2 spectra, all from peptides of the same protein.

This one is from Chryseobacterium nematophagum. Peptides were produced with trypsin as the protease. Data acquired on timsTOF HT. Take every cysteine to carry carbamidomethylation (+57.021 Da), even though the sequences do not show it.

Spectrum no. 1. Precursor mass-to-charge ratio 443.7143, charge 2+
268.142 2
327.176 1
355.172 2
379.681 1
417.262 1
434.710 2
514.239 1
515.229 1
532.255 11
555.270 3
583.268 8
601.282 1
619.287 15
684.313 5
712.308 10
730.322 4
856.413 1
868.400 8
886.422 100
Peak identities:
- 886.422: prec+
- 619.287: y5+
- 532.255: y4+
- 712.308: b6+
- 583.268: b5+
- 684.313: a6+
- 555.270: a5+
- 434.710: prec-H2O++
- 355.172: b3+
- 268.142: b2+
- 601.282: y5-H2O+
- 515.229: y4-NH3+
- 514.239: y4-H2O+
- 379.681: y6-NH3++
- 327.176: a3+
What it could be:
1) [Gln->pyro-Glu]-QRSPMER [99%]

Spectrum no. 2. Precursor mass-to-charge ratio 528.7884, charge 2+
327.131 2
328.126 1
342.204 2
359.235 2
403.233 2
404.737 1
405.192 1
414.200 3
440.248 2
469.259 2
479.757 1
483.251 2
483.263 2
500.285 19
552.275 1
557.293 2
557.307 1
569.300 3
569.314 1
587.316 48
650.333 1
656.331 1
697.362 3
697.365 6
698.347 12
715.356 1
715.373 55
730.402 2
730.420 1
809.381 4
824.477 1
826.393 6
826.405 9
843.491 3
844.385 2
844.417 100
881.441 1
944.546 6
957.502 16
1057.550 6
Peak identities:
- 844.417: y7+
- 715.373: y6+
- 587.316: y5+
- 500.285: y4+
- 957.502: y8+
- 698.347: y6-NH3+
- 826.405: y7-H2O+
- 414.200: y7-NH3++
- 569.300: y5-H2O+
- 697.362: y6-H2O+
- 342.204: b3+
- 483.251: y4-NH3+
- 403.233: y3+
- 557.293: b5+
What it could be:
1) VLEQSPLDR [99%]

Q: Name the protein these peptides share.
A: RHS repeat-associated core domain-containing protein (D1632_15395, A0A3M7L9P9).

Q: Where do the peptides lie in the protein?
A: VLEQSPLDR (126-134), QRSPMER (1021-1027).

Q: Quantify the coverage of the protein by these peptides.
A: The sequence coverage is 16 of 1097 residues, equal to 1%.